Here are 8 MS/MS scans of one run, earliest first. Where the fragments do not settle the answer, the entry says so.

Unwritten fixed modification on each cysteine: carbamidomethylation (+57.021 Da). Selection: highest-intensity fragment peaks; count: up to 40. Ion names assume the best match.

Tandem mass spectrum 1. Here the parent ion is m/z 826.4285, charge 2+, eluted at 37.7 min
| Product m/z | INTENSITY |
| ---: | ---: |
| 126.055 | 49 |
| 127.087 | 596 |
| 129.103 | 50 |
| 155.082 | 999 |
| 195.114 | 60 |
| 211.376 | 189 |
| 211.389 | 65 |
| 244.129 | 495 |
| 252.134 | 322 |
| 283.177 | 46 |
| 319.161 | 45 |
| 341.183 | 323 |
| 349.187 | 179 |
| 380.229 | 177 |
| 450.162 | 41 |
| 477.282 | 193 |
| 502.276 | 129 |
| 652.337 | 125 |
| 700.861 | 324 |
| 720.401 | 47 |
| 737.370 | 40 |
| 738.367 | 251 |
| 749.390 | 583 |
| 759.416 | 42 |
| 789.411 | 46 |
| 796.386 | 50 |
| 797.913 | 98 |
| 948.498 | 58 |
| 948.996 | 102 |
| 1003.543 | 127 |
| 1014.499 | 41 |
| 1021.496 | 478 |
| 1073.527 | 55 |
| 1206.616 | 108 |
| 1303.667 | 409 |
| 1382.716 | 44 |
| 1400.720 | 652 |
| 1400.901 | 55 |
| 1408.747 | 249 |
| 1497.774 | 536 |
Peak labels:
y3 +GDK 319.161
y10 1021.496
y12 +GK 1206.616
y13 +P 1303.667
y13 2+ 652.337
y14 +P 1400.720
y14 2+ 700.861
y15 +P 1497.774
y15 2+ 749.390
y16 2+ +P 797.913
b2 +GP 155.082
b3 +P 252.134
b4 +P 349.187
y1-H2O 129.103
y2-H2O 244.129
y14-H2O 1382.716
a2 127.087
internal PP 195.114
internal PGK 283.177
internal PPGK 380.229
internal PPPGK 477.282
ID: GPPPPGKPQ[Deamidated]GPPPQGDK
Est. probability: 55%
Close rivals: GPPPPGKPQGPPPQ[Deamidated]GDK 45%
Localization is not certain.

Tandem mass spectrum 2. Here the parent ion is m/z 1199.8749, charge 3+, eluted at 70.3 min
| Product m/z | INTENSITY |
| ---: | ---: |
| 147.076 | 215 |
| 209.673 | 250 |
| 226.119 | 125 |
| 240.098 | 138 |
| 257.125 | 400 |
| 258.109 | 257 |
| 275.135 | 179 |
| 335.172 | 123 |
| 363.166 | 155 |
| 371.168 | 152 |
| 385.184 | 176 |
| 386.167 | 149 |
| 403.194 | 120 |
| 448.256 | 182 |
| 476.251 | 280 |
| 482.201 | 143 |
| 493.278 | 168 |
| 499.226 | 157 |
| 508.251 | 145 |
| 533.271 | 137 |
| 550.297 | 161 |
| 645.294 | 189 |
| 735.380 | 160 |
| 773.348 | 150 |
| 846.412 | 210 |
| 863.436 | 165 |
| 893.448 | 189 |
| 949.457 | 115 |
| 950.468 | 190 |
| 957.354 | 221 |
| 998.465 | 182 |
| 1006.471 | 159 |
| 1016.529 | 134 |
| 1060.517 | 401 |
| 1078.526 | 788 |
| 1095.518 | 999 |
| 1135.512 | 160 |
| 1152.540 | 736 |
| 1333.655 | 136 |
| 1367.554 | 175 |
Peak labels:
y1 +Q 147.076
y2 +Q 275.135
y3 +Q 403.194
y6 +GGQ 645.294
y7 +Q 773.348
y9 +PQ 998.465
y10 +P 1095.518
y11 +G 1152.540
b5 493.278
b6 +G 550.297
b8 +GQ 735.380
b9 +Q 863.436
b10 +S 950.468
b11 +Q 1078.526
b14 +PSA 1333.655
y2-H2O 257.125
y2-NH3 258.109
y3-H2O 385.184
y3-NH3 386.167
y11-NH3 1135.512
b4-NH3 363.166
b5-NH3 476.251
b6-NH3 533.271
b9-NH3 846.412
b11-H2O 1060.517
internal QP 226.119
internal GGQQ 371.168
internal PQQGP 508.251
ID: QGPPLGGQQSQPSAGDGNQDDGPQQGPPQQGGQQQQ picked at isotope +1
Est. probability: 90%
Close rivals: -
Calculated mass: 3595.5908 Da; Backbone bonds with an ion: 15 of 35

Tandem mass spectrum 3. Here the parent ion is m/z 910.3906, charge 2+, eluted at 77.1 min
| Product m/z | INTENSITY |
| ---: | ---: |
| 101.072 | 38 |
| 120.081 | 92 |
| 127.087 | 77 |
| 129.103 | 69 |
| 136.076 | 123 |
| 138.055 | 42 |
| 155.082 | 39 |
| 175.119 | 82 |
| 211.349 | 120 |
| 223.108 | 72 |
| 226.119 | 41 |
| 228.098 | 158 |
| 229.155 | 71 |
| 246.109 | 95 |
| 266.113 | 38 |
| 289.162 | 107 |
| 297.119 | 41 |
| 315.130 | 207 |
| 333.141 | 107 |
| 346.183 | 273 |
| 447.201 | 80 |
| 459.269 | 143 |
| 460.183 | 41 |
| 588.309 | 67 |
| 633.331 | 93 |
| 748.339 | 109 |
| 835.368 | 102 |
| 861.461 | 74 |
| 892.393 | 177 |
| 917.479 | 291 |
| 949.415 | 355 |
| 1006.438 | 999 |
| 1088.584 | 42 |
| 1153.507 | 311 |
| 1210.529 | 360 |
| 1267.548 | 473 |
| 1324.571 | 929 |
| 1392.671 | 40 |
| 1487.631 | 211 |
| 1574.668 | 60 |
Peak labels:
y1 +R 175.119
y3 +GG 289.162
y4 +G 346.183
y5 +L 459.269
y6 +Q[Deamidated] 588.309
y7 +C 748.339
y8 +S 835.368
y9 +G 892.393
y10 +G 949.415
y11 +G 1006.438
y12 +F 1153.507
y13 +G 1210.529
y14 +G 1267.548
y15 +G 1324.571
y16 +Y 1487.631
y17 +S 1574.668
b3 +SSA 246.109
b4 +S 333.141
b3-H2O 228.098
b4-H2O 315.130
internal CQ[Deamidated]LG 460.183
immonium F 120.081
immonium Y 136.076
ID: SSASYGGGFGGGSCQ[Deamidated]LGGGR
Est. probability: 99%
Close rivals: -
Calculated mass: 1818.7591 Da; Backbone bonds with an ion: 16 of 19

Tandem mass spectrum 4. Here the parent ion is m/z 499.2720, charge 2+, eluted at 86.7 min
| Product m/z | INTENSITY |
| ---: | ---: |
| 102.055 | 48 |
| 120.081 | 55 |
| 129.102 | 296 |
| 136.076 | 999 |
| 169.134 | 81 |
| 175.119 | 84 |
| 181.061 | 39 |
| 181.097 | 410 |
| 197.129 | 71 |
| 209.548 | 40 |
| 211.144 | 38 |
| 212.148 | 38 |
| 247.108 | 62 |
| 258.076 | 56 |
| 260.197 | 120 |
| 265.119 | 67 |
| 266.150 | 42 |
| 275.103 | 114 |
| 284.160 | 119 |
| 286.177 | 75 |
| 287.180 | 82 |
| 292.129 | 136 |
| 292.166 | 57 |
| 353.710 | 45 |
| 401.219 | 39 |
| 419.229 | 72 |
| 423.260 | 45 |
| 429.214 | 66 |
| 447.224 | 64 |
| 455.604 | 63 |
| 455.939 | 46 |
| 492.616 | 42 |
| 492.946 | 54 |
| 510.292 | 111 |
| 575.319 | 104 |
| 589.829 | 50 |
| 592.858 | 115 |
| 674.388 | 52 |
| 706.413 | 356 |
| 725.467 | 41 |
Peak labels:
y2 +KL 260.197
y3 +Y 423.260
y4 +S 510.292
y6 +PV 706.413
y6 2+ 353.710
b2 +YQ 292.129
b2-NH3 275.103
internal PV-CO 169.134
internal PV 197.129
internal PVS-H2O 266.150
internal PVS 284.160
internal YK 292.166
internal PVSY 447.224
internal PVSYK 575.319
immonium Y 136.076
ID: YQPVSYKL
Est. probability: 95%
Close rivals: -
Calculated mass: 996.5280 Da; Backbone bonds with an ion: 4 of 7

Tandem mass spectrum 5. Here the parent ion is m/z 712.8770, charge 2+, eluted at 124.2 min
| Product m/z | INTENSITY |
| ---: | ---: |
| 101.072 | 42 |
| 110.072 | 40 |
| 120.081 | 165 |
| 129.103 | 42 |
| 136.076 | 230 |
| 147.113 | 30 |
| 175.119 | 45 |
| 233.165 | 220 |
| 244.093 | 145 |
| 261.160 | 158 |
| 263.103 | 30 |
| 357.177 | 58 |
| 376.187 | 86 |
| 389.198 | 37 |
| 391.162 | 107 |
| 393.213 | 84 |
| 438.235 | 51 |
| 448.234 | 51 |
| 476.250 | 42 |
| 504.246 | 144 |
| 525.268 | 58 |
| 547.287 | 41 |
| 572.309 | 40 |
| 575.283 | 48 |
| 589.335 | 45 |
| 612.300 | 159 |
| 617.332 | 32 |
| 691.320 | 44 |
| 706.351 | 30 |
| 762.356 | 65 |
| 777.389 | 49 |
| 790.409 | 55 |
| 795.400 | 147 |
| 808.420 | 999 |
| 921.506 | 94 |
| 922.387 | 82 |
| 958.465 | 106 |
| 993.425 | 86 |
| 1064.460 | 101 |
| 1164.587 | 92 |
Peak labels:
y1 +K 147.113
y4 +GFS 438.235
y5 +S 525.268
y6 +S 612.300
y8 +PV 808.420
y9 +I 921.506
y11 +DQ 1164.587
b2 +LF 261.160
b3 +D 376.187
b4 +Q 504.246
b5 +I 617.332
y1-H2O 129.103
y8-H2O 790.409
a2 233.165
a4 476.250
a5 589.335
internal DQ 244.093
internal FD 263.103
internal DQI 357.177
internal FDQ 391.162
internal PVSSGF 575.283
immonium Q 101.072
immonium F 120.081
ID: LFDQIPVSSGFSK
Est. probability: 99%
Close rivals: -
Calculated mass: 1423.7347 Da; Backbone bonds with an ion: 8 of 12

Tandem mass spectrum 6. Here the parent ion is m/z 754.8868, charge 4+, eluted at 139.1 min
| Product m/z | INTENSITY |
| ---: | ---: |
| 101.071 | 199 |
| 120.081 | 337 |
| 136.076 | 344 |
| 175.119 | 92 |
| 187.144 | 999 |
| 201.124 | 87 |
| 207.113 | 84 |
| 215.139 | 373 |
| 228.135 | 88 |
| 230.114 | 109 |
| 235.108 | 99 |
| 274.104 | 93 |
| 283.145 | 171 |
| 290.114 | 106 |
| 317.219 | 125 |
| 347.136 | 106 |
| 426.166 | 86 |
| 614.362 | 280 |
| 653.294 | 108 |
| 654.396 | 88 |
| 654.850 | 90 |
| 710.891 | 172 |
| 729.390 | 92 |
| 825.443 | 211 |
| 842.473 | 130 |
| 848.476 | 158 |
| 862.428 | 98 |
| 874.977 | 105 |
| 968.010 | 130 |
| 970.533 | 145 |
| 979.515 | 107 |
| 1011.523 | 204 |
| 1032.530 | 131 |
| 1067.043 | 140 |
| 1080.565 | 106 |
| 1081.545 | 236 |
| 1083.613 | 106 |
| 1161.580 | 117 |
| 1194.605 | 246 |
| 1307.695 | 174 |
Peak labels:
y3 +GLK 317.219
y6 +HTV 654.396
y8 +GH 848.476
y9 +M 979.515
y10 +T 1080.565
y11 +N 1194.605
y12 +L 1307.695
y13 2+ +L 710.891
y15 2+ +TQ 825.443
y16 2+ +V 874.977
y18 2+ +GE 968.010
y19 2+ +S 1011.523
b2 +TI 215.139
y20-NH3 2+ 1067.043
a2 187.144
internal NL 228.135
internal TQ 230.114
internal SGE 274.104
internal YFD 426.166
immonium Q 101.071
immonium F 120.081
immonium Y 136.076
ID: TIYFDNLQSGEVTQLLNTMGHHTVGLK
Est. probability: 99%
Close rivals: -
Calculated mass: 3015.5124 Da; Backbone bonds with an ion: 13 of 26
Likely interfering peptide: TVNQSLLTPLNLQIDPTIQR, charge 3, m/z 755.43; its peaks: y1 175.119, b2 201.124, y5 614.362, y6 729.390, y7 842.473, y8 970.533, y9 1083.613

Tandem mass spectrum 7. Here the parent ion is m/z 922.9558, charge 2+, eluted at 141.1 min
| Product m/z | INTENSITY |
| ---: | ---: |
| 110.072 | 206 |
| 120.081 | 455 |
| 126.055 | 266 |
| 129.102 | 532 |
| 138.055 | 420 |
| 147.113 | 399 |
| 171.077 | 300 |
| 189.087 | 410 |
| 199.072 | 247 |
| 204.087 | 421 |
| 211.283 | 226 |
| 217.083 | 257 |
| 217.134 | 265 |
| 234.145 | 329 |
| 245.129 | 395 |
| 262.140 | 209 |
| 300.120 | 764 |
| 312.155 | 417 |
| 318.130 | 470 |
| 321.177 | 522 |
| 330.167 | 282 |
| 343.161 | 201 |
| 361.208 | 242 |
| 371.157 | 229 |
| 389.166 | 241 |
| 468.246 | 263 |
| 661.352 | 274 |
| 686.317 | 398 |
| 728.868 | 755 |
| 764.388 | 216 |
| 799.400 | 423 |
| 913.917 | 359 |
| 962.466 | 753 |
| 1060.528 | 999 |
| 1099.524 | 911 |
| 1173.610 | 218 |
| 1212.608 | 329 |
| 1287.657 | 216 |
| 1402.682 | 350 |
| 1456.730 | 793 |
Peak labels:
y1 +K 147.113
y2 +S 234.145
y3 +S 321.177
y4 +F 468.246
y6 +SM 686.317
y7 +L 799.400
y8 +Y 962.466
y9 +H 1099.524
y10 +L 1212.608
y12 +PF 1456.730
y12 2+ 728.868
y13 2+ +A 764.388
b2 +TS 189.087
b3 +E 318.130
b4 +A 389.166
y1-H2O 129.102
b2-H2O 171.077
b3-H2O 300.120
b4-H2O 371.157
internal SE-H2O 199.072
internal SE 217.083
internal PF-CO 217.134
internal PF 245.129
immonium H 110.072
immonium F 120.081
ID: TSEAPFLHYLSMFSSK
Est. probability: 90%
Close rivals: -
Calculated mass: 1843.8815 Da; Backbone bonds with an ion: 12 of 15

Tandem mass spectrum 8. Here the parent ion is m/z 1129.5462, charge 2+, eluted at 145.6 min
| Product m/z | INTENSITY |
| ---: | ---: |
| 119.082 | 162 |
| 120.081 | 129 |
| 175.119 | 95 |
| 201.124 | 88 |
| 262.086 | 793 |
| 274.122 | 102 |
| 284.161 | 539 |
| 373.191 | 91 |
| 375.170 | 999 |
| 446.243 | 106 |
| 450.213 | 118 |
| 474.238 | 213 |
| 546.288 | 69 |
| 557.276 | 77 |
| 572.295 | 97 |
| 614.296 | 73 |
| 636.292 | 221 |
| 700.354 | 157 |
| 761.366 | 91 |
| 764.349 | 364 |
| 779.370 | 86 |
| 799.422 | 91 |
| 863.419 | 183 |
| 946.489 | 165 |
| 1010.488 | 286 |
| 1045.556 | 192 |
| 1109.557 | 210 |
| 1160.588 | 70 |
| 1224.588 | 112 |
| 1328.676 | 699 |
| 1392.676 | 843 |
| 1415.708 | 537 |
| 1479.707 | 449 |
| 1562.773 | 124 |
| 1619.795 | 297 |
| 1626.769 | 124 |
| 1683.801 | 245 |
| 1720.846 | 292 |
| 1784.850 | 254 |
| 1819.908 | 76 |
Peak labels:
y1 +R 175.119
y3 +M[Oxidation]Q 450.213
y4 +W 636.292
y5 +Q 764.349
y6 +V 863.419
y7 +F 1010.488
y8 +V 1109.557
y9 +D 1224.588
y11 +PA 1392.676
y12 +S 1479.707
y13 +F 1626.769
y14 +G 1683.801
y15 +T 1784.850
b2 +TC 262.086
b3 +L 375.170
b4 +V 474.238
b7 +TGF 779.370
y4-CH4SO 572.295
y5-CH4SO 700.354
y6-CH4SO 799.422
y7-CH4SO 946.489
y8-CH4SO 1045.556
y9-CH4SO 1160.588
y11-CH4SO 1328.676
y12-CH4SO 1415.708
y13-CH4SO 1562.773
y14-CH4SO 1619.795
y15-CH4SO 1720.846
y16-CH4SO 1819.908
b5-H2O 557.276
b6-H2O 614.296
b7-H2O 761.366
a4 446.243
internal VT 201.124
internal CL 274.122
internal CLV 373.191
immonium F 120.081
ID: TCLVTGFSPADVFVQWM[Oxidation]QR
Est. probability: 99%
Close rivals: -
Calculated mass: 2257.0660 Da; Backbone bonds with an ion: 15 of 18

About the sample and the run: The sample was obtained from Homo sapiens. The sample: material: stimulated saliva; extract: LysC and trypsin digest; method: nano-LC C18 reversed phase, Q Exactive HF, top12 DDA HCD. Precursor fragmentation: HCD.